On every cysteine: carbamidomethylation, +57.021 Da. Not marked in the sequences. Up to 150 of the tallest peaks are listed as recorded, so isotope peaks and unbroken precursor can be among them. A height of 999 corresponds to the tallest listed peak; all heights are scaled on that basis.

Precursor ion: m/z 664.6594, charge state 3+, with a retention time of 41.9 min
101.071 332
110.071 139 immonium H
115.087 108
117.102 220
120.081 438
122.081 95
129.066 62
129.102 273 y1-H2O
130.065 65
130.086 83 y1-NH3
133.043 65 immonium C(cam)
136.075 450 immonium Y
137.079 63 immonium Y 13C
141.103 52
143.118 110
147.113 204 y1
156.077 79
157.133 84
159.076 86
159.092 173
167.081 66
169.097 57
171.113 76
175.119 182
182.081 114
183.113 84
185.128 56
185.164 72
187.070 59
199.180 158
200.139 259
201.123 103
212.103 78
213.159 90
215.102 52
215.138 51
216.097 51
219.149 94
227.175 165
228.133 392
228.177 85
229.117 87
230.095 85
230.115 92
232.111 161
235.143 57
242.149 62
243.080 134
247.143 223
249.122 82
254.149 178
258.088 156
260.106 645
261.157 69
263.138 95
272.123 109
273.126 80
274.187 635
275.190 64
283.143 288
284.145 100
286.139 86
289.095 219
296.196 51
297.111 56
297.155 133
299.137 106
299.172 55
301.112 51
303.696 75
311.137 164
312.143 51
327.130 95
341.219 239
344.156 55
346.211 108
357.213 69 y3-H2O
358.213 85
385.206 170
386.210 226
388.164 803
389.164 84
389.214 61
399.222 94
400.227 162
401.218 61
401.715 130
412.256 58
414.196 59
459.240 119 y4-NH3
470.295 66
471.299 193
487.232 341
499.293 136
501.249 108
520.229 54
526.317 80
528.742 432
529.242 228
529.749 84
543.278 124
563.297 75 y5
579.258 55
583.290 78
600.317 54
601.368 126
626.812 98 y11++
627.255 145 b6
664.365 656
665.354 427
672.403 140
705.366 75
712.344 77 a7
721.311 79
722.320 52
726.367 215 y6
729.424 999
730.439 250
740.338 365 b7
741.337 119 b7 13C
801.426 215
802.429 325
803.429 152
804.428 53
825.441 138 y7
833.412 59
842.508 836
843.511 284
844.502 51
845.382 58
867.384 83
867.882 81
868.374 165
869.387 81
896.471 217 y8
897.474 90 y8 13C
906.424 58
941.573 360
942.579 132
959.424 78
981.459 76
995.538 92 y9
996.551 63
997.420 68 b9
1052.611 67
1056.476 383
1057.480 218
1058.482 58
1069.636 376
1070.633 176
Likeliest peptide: TAHEMGIPCVAVYSTIDK - 90%
Intensity explained: 13%
Cleavages seen: 8 of 17
Observed mass: 1990.956 Da

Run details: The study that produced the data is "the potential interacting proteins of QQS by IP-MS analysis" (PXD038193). The sample was prepared from Arabidopsis thaliana. Conditions of this sample: material: anthers; time: flower stage 12-15; genotype: wild type; extract: anti-FLAG immunoprecipitation. Digestion protease: trypsin. The instrument was LTQ, and the fragmentation method was HCD.